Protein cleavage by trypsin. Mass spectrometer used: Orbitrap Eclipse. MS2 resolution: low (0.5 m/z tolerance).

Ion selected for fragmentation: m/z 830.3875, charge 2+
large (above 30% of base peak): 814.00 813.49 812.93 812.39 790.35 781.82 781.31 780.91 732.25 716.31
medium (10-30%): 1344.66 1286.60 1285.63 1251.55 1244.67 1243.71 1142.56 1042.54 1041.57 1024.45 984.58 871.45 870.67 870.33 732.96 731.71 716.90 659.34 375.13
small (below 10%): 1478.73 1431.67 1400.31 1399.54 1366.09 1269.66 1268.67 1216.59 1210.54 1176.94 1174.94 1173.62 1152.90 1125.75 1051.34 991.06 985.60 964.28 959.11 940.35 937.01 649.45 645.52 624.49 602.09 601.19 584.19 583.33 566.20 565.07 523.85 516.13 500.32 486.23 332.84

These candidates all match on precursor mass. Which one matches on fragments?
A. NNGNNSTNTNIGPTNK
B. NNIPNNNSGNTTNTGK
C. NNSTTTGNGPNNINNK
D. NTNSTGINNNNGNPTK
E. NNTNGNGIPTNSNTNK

The answer is NNSTTTGNGPNNINNK, option C. How many b and y ions does each candidate match? 5 for A, 4 for B, 14 for C, 4 for D and 4 for E.

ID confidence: secure
Ions assigned:
- 375.13: y3
- 500.32: b5-H2O
- 584.19: y5-H2O
- 601.19: b6-H2O
- 659.34: b7-NH3
- 716.31: y6
- 790.35: b8
- 870.67: y8
- 984.58: y9
- 985.60: y9 isotope
- 1024.45: y10-NH3
- 1041.57: y10
- 1042.54: y10 isotope
- 1142.56: y11
- 1243.71: y12
- 1244.67: y12 isotope
- 1268.67: b13-NH3
- 1285.63: b13
- 1344.66: y13
- 1399.54: b14
- 1431.67: y14